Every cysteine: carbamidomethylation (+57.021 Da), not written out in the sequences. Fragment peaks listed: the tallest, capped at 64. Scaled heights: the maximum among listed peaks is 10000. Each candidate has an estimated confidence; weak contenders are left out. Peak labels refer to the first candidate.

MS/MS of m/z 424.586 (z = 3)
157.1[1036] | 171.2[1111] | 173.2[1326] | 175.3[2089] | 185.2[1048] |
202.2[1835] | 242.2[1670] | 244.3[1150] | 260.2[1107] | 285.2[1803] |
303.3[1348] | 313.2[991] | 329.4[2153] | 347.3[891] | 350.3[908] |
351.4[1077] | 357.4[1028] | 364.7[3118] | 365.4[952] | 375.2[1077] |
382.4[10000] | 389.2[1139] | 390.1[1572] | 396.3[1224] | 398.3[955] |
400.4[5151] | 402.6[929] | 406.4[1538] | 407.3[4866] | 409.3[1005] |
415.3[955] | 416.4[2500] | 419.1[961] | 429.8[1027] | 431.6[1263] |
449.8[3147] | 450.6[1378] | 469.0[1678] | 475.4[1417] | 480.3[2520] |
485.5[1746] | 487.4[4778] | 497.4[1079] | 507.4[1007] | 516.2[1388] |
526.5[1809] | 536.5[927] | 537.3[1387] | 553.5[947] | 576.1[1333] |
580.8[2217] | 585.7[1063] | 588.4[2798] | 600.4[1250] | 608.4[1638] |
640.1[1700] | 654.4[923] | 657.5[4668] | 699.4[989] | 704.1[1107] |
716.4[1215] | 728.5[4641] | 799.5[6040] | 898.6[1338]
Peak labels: {"175.3": "y1", "202.2": "b2", "285.2": "b3-H2O or y2-H2O", "303.3": "y2", "329.4": "y6²⁺", "364.7": "y7²⁺", "398.3": "y3-H2O", "400.4": "y8²⁺", "416.4": "y3", "449.8": "y9²⁺", "485.5": "b11²⁺ or y10²⁺", "487.4": "y4", "600.4": "y5", "654.4": "b8-H2O", "657.5": "y6", "728.5": "y7", "799.5": "y8", "898.6": "y9"}
Top candidate: SNTAVAAGIAIKR
Confidence: confident
Modified residues: none
Chemical formula: C54H98N18O17
Cleavages seen: 10 of 12
Taxon: Pogona vitticeps

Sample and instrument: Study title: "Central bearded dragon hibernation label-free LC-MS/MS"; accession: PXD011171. The sample was prepared from Pogona vitticeps. The peptides result from digestion with trypsin. The experiment used Orbitrap Fusion Lumos as its mass spectrometer. The fragment scans are low resolution (about ±0.5 m/z).